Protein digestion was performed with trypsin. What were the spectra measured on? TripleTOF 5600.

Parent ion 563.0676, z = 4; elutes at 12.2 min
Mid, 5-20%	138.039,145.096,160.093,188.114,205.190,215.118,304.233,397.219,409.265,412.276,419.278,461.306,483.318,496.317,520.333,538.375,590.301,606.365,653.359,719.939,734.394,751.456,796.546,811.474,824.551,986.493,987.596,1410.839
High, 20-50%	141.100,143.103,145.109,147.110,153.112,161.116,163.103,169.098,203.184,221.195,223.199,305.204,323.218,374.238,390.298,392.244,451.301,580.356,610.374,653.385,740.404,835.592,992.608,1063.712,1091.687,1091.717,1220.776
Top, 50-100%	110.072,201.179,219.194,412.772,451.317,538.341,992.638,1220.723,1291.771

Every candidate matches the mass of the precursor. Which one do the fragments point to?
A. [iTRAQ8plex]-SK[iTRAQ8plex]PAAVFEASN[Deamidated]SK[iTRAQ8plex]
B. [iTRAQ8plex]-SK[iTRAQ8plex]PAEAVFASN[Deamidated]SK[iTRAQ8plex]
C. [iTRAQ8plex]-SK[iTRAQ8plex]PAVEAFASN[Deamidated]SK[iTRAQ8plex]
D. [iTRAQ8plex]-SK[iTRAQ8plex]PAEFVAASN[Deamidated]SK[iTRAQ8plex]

Candidate C: [iTRAQ8plex]-SK[iTRAQ8plex]PAVEAFASN[Deamidated]SK[iTRAQ8plex]. Matched b and y fragment ions: 12 for A, 12 for B, 14 for C and 11 for D.

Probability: 0.99
Assigned peaks: 1220.723 (b6) | 412.772 (b2++) | 1291.771 (b7) | 451.317 (y1) | 538.341 (y2) | 992.638 (b4) | 1091.717 (b5) | 740.404 (y4) | 653.385 (y3) | 392.244 (b1) | 1063.712 (a5) | 520.333 (y2-H2O) | 796.546 (a2) | 397.219 (y5-H2O++) | 824.551 (b2) | 461.306 (b3++) | 719.939 (b8++) | 811.474 (y5)